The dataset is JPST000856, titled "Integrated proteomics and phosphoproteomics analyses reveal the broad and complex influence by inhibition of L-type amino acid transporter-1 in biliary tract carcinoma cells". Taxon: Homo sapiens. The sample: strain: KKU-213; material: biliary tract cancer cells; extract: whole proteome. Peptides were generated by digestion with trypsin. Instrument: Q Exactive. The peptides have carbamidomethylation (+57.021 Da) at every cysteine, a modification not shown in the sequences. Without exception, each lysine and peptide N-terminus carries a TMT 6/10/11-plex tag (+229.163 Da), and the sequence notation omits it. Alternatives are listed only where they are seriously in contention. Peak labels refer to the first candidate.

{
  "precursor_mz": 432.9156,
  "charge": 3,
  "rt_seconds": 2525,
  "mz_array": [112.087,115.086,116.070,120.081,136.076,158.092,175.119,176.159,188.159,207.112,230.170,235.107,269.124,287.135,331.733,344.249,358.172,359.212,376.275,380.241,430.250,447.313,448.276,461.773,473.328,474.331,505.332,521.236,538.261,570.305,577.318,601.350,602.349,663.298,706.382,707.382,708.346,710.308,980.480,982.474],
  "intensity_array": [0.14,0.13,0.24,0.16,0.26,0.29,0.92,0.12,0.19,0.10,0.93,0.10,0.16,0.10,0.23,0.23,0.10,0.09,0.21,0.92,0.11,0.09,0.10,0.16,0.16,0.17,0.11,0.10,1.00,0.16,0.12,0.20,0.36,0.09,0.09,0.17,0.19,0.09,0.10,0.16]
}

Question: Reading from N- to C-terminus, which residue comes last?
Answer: R (arginine).

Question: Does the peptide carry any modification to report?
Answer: Yes: deamidation on N3.

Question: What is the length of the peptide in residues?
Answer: The peptide is 7 residues long.

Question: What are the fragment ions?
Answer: 175.12: y1 | 538.26: y4 | 710.31: y6 | 380.24: b3(2+) | 461.77: b4(2+) | 158.09: y1-17 | 287.14: y2-17 | 358.17: y3-17 | 521.24: y4-17 | 207.11: int YA-28 | 235.11: int YA | 112.09: Imm-R-17 | 136.08: Imm-Y | 230.17: intact tag

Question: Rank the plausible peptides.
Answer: KGN[+0.9840]YAER, 98%